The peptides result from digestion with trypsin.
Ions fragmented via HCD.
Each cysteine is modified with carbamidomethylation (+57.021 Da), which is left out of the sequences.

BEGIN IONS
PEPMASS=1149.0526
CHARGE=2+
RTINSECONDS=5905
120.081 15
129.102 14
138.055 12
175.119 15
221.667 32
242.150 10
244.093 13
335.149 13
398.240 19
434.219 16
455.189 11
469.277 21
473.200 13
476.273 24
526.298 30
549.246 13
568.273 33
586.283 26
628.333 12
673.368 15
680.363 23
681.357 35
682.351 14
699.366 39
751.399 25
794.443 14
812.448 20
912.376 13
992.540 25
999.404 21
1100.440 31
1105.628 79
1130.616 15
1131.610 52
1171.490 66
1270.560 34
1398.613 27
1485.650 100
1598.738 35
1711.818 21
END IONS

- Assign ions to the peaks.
  1485.650	y13
1171.490	y10
699.366	b7
681.357	b7-H2O
1598.738	y14
1270.560	y11
568.273	b6-H2O
1398.613	y12
586.283	b6
1711.818	y15
999.404	y8
812.448	b8
434.219	y3
175.119	y1
794.443	b8-H2O
473.200	b5
244.093	b3
549.246	y4
912.376	y7
335.149	y2
455.189	b5-H2O

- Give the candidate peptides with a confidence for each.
  AGDQTLLISQVATSTMMDVCR - near certain

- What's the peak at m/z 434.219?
  The peak at m/z 434.219 is the ion y3, which here means the last 3 residues (VCR), charge 1+.